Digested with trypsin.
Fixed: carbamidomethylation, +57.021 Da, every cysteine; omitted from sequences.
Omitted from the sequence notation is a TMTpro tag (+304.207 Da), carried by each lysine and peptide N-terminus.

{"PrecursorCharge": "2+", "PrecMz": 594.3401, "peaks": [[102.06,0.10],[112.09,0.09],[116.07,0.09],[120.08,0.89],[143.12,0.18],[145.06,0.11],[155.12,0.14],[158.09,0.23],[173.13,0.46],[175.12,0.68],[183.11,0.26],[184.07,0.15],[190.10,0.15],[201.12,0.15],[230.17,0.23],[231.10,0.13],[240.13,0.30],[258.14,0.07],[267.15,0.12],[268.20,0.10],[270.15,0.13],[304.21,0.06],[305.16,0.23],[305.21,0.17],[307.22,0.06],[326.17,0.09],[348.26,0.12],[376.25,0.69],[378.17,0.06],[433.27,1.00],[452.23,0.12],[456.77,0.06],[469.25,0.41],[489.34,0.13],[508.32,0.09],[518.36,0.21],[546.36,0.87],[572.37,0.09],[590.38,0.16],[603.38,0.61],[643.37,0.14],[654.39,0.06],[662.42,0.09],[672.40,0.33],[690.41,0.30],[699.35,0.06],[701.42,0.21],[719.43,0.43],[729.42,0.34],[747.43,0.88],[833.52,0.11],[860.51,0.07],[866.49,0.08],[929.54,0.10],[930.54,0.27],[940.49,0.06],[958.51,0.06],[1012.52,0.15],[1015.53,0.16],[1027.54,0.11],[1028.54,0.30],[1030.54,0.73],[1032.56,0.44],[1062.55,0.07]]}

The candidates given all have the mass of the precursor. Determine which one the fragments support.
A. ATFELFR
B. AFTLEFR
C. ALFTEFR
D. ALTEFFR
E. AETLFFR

ALTEFFR, candidate D.

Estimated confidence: 99%
Ions assigned: imm. E at 102.06, imm. R-NH3 at 112.09, imm. F at 120.08, y1-NH3 at 158.09, y1 at 175.12, y2-NH3 at 305.16, tag ion at 305.21, a1 at 348.26, b1 at 376.25, int. TEF at 378.17, y3-NH3 at 452.23, y3 at 469.25, b2 at 489.34, b3-H2O at 572.37, b3 at 590.38, y5 at 699.35, b4 at 719.43, b5 at 866.49